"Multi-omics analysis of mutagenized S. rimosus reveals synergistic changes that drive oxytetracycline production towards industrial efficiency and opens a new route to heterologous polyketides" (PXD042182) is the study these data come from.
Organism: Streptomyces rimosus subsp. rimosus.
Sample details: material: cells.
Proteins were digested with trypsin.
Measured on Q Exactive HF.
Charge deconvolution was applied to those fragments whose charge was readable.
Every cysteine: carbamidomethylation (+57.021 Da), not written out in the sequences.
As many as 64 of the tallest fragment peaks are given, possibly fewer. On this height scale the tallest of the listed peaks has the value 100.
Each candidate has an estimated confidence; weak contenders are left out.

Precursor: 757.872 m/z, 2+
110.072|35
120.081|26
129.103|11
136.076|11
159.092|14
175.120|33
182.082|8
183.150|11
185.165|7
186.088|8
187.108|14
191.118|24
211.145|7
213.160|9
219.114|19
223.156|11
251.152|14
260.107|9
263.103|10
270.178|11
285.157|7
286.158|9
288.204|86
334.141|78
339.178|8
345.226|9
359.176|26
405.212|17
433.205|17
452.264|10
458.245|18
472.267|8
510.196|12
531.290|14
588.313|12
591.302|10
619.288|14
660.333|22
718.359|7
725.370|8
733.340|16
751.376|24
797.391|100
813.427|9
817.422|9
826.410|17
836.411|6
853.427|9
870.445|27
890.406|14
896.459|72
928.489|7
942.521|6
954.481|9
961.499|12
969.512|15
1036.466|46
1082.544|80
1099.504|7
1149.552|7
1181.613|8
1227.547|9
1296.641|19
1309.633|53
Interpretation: AFDVWVHEQDLR 99%
Formula: C69H99N19O20
Calculated monoisotopic mass: 1513.7314 Da
Explained intensity: 58%
Cleavages seen: 9 of 11
From protein: Maleylpyruvate isomerase family mycothiol-dependent enzyme (SRIMR7_20165, A0ABY3Z2C9)
Residues: 142-153
Taxon: Streptomyces rimosus
Order not fixed by the main ion series: A1-F2, Q9-D10
Fragment assignments: 797.391 y6, 288.204 y2, 1082.544 y8, 334.141 b3, 896.459 y7, 110.072 Imm-H, 175.120 y1, 120.081 Imm-F, 191.118 a2, 660.333 y5, 219.114 b2, 1296.641 y10, 433.205 b4, 405.212 a4, 159.092 Imm-W, 619.288 b5, 531.290 y4, 510.196 int(HEQD), 263.103 int(FD), 591.302 y9++, 286.158 int(VW), 1227.547 b10, 1181.613 y9, 718.359 b6